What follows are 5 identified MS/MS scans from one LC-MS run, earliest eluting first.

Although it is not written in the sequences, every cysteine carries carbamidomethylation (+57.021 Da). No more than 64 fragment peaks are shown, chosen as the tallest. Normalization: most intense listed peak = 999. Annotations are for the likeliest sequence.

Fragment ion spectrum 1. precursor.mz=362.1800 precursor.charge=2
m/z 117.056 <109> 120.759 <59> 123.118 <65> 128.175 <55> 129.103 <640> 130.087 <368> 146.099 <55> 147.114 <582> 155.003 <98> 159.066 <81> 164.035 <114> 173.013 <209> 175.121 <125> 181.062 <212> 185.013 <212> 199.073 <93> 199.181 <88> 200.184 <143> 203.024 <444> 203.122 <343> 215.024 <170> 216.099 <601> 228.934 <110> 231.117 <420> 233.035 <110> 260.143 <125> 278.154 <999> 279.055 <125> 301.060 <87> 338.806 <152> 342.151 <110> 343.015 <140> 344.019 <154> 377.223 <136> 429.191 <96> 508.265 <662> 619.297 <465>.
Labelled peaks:
  147.11 y1
  278.15 y2
  377.22 y3
  508.27 y4
  216.10 b2
  129.10 y1-H2O
  130.09 y1-NH3
  260.14 y2-H2O
  619.30 y5-NH3
  199.07 b2-NH3
  203.12 MV-CO internal
  231.12 MV internal
Likeliest peptide: SQMVMK 0.98

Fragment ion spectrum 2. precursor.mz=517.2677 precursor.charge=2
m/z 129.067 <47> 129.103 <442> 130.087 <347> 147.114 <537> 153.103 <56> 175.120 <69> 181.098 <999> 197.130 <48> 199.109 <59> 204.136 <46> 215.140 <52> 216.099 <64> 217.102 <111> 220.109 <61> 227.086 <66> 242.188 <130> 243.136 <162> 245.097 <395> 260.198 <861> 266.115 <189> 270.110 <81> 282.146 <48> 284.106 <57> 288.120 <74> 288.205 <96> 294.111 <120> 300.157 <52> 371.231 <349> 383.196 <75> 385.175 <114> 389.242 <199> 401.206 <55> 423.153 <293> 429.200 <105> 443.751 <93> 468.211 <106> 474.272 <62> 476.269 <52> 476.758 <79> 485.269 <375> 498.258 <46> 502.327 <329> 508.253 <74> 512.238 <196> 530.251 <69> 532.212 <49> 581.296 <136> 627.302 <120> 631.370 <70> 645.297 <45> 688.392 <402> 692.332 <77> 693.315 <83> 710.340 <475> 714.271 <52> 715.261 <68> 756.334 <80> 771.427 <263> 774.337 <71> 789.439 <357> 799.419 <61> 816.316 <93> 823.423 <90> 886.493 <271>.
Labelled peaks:
  147.11 y1
  260.20 y2
  389.24 y3
  502.33 y4
  631.37 y5
  688.39 y6
  789.44 y7
  886.49 y8
  443.75 y8^2
  245.10 b2
  532.21 b5
  645.30 b6
  774.34 b7
  129.10 y1-H2O
  130.09 y1-NH3
  242.19 y2-H2O
  371.23 y3-H2O
  771.43 y7-H2O
  181.10 b2-CH4SO
  227.09 b2-H2O
  282.15 b3-CH4SO
  468.21 b5-CH4SO
  581.30 b6-CH4SO
  710.34 b7-CH4SO
  756.33 b7-H2O
  823.42 b8-CH4SO
  217.10 a2
  485.27 prec-CH4SO^2
  199.11 PT internal
  215.14 EI-CO internal
  243.14 EI internal
  270.11 TGE-H2O internal
  288.12 TGE internal
  300.16 GEI internal
  385.18 PTGE internal
  401.21 TGEI internal
  429.20 GEIE internal
  498.26 PTGEI internal
  627.30 PTGEIE internal
Likeliest peptide: M[+15.9949]PTGEIEIK 0.99

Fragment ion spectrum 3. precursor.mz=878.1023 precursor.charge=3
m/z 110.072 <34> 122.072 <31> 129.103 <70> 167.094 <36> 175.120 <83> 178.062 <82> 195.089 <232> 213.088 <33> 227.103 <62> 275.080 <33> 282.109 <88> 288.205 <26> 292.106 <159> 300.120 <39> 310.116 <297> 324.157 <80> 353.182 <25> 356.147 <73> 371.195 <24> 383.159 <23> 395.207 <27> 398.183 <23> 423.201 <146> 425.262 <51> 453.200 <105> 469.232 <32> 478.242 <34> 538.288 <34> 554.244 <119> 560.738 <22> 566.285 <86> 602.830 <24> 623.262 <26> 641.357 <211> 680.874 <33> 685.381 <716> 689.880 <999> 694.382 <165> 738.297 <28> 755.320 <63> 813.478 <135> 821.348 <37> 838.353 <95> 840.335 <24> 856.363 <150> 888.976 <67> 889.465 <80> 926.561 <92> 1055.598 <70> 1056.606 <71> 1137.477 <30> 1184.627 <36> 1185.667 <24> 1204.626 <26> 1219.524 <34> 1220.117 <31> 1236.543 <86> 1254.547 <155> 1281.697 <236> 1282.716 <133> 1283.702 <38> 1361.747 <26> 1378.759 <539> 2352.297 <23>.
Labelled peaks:
  175.12 y1
  288.21 y2
  425.26 y3
  685.38 y5
  813.48 y6
  926.56 y7
  1055.60 y8
  1281.70 y10
  641.36 y10^2
  1378.76 y11
  689.88 y11^2
  888.98 y15^2
  195.09 b2
  310.12 b3
  423.20 b4
  554.24 b5
  755.32 b7
  856.36 b8
  1254.55 b12
  1361.75 y11-NH3
  680.87 y11-H2O^2
  292.11 b3-H2O
  623.26 b6-H2O
  738.30 b7-NH3
  838.35 b8-H2O
  1137.48 b11-H2O
  1236.54 b12-H2O
  167.09 a2
  395.21 a4
  213.09 PD internal
  227.10 PE internal
  282.11 PDS-H2O internal
  300.12 PDS internal
  324.16 PPE internal
  356.15 PEE internal
  398.18 PYH internal
  453.20 PPEE internal
  469.23 PEEL internal
  566.29 PPEEL internal
  694.38 PPEELK internal
  110.07 Imm-H
  1056.61 y8 M+1
Likeliest peptide: GHDLMSNTPDSVPPEELKPYHIR 0.99

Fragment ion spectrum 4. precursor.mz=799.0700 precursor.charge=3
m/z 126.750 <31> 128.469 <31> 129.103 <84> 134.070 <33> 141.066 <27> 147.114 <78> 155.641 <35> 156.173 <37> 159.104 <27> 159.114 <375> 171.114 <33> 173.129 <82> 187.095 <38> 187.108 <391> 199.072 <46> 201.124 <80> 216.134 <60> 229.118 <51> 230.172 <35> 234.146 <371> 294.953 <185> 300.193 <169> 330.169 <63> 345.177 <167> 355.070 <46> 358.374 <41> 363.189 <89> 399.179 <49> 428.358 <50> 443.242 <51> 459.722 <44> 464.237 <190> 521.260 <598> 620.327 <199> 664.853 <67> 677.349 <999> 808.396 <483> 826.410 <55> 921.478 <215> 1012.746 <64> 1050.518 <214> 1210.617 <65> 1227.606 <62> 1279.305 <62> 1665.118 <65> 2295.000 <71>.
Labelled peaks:
  147.11 y1
  234.15 y2
  363.19 y3
  464.24 y4
  521.26 y5
  620.33 y6
  677.35 y7
  808.40 y8
  921.48 y9
  1050.52 y10
  187.11 b2
  300.19 b3
  129.10 y1-H2O
  216.13 y2-H2O
  345.18 y3-H2O
  330.17 y7-H2O^2
  159.11 a2
  171.11 LG internal
  173.13 VT-CO internal
  201.12 VT internal
  229.12 VE internal
Likeliest peptide: SVLGSEN[+0.9840]GVTSLTVELMGVGTESK 0.98

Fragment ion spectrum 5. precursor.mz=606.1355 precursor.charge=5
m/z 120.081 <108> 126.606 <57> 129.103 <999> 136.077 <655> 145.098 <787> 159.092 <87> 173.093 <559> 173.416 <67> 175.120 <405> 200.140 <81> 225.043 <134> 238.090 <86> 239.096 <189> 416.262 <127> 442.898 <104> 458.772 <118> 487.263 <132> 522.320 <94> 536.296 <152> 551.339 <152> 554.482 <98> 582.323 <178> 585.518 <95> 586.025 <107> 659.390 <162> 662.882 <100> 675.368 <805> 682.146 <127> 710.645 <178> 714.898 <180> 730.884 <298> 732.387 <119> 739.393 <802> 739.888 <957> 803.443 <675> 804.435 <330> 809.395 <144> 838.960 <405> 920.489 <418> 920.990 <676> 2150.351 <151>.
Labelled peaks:
  175.12 y1
  416.26 y3
  582.32 y8^2
  675.37 y9^2
  739.39 y10^2
  803.44 y11^2
  838.96 y12^2
  920.49 y13^2
  173.09 b2
  804.44 y6-NH3
  730.88 y10-NH3^2
  536.30 b9-NH3^2
  145.10 a2
  200.14 AK internal
  120.08 Imm-F
  136.08 Imm-Y
  159.09 Imm-W
  920.99 y13^2 M+1
Likeliest peptide: TAEKERLFLVYAKQWWREYLQIR 0.90

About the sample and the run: Sample origin: Homo sapiens. Protein digestion was performed with trypsin. Peptide fragmentation: HCD.